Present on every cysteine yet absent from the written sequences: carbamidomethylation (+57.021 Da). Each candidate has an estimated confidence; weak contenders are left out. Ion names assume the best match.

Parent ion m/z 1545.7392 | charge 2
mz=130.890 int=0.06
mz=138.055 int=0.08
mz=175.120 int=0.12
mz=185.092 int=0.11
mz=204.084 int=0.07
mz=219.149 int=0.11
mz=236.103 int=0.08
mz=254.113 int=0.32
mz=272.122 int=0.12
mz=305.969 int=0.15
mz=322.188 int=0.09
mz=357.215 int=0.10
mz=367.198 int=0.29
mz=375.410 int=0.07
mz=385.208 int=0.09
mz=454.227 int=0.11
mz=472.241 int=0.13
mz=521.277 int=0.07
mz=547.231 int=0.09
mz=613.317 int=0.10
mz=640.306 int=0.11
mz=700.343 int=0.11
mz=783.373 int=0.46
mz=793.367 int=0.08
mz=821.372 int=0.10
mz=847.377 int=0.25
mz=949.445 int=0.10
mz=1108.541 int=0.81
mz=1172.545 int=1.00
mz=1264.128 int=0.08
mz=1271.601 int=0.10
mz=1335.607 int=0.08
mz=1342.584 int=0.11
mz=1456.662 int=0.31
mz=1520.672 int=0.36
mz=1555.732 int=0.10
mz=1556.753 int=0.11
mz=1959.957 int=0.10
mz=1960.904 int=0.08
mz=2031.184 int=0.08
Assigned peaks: 175.12: y1 +R, 322.19: y2 +F, 613.32: y4 +QY, 700.34: y5 +S, 847.38: y6 +M(+15.99), 1172.55: y9 +PLD, 1335.61: y10 +Y, 1520.67: y12 +NA, 1108.54: y9-CH4SO, 1271.60: y10-CH4SO, 1959.96: y17-CH4SO, 219.15: a2, 254.11: internal PSS-H2O, 272.12: internal PSS, 385.21: internal PSSL, 472.24: internal PSSLS
Proposed sequence: FVPSSLSWYGAYLVNAYPLDM(+15.99)SQYFR
Probability: 0.90
Molecular formula: C147H204N32O40S
Cleavages seen: 8 of 25
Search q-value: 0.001
Protein match: Carnitine O-palmitoyltransferase 2, mitochondrial (CPT2, P23786)
Position in protein: 194-219
Order taken from the database: F1-V14, N15-A16, P18-D20, Q23-Y24

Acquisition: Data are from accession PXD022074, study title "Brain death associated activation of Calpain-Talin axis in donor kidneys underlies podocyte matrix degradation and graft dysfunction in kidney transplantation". The biological material was derived from Homo sapiens. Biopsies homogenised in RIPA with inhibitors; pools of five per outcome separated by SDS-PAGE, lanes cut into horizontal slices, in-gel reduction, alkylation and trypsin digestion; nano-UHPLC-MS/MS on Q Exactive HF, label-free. Recorded for this sample: run type: fraction series; material: kidney cortex biopsy, pooled; fraction: gel slice 11. The proteins had been digested by trypsin. The instrument used was Q Exactive HF.